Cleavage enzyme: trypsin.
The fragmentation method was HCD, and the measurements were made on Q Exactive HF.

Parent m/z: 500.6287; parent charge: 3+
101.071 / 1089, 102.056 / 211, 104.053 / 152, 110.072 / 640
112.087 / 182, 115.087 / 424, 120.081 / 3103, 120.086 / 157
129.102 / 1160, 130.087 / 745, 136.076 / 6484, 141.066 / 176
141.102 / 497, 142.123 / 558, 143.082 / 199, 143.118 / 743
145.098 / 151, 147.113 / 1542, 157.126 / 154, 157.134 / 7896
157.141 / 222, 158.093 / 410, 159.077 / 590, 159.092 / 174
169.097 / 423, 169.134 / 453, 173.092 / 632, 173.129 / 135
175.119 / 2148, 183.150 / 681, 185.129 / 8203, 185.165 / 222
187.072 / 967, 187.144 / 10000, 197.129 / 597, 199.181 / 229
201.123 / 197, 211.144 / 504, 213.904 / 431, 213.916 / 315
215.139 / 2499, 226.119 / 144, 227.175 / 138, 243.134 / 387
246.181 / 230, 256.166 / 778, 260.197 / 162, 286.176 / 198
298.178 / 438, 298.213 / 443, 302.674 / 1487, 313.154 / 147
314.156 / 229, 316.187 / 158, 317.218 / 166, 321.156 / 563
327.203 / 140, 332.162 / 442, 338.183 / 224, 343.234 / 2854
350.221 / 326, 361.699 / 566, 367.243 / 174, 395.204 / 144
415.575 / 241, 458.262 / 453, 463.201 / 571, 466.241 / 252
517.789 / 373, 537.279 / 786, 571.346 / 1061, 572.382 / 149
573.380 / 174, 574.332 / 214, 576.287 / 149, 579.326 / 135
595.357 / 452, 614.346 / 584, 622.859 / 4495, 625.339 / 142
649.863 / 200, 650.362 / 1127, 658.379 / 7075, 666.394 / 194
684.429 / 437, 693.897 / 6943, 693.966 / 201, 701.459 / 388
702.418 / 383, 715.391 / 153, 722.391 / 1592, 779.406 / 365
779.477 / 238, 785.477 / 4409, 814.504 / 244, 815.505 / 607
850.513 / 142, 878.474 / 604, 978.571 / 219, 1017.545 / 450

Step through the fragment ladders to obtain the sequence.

The precursor is at m/z 500.6287, its charge is 3+, and its neutral mass is 1498.864 Da.

Take water plus a proton (19.018) as the start and read the y series from the C-terminus:
y1 175.119: +156.101 = R
y2 338.183: +163.064 = Y
y3 466.241: +128.058 = Q
y4 537.279: +71.038 = A
y5 650.362: +113.083 = L/I
y6 779.406: +129.044 = E
y7 878.474: +99.068 = V
From: last y ion; to: whole peptide (MH+); difference: 621.40 = a gap, not read here

b series from the N-terminal end, starting value H+ (1.007):
b2 185.129: +184.122 = a gap (could be A + L/I, in either order)
b3 256.166: +71.037 = A
b(n) 850.513: +594.347 = a gap, not read here

Across the two ladders, b 256.166 to the complement of y 878.474: 366.24 = a gap, not read here

The steps fix <184.122>A<366.24>VELAQYR, where a mass stands for residues that they leave open. Mass does not tell L from I, so L stands for either.

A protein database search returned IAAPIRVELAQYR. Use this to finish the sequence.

The gap of 184.122 is IA, calculated 184.121.
The gap of 366.24 is PIR, calculated 366.238.
Total: 1498.862 Da calculated, 1498.864 Da from the precursor.

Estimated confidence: 99%
Fragment matches: 175.119 y(1); 338.183 y(2); 466.241 y(3); 537.279 y(4); 650.362 y(5); 779.406 y(6); 878.474 y(7); 517.789 y(8)^2+; 574.332 y(9)^2+; 622.859 y(10)^2+; 415.575 y(10)^3+; 658.379 y(11)^2+; 693.897 y(12)^2+; 185.129 b(2); 256.166 b(3); 850.513 b(8); 158.093 y(1)-NH3; 321.156 y(2)-NH3; 1017.545 y(8)-NH3; 614.346 y(10)-NH3^2+; 649.863 y(11)-NH3^2+; 157.134 a(2); 115.087 AA-CO internal; 141.102 AP-CO internal; 143.082 AA internal; 169.097 AP internal; 183.150 PI-CO internal; 211.144 PI internal; 215.139 EL-CO internal; 243.134 EL internal; 367.243 PIR internal; 595.357 PIRVE internal; 101.071 immonium Q; 102.056 immonium E; 112.087 immonium R-NH3; 136.076 immonium Y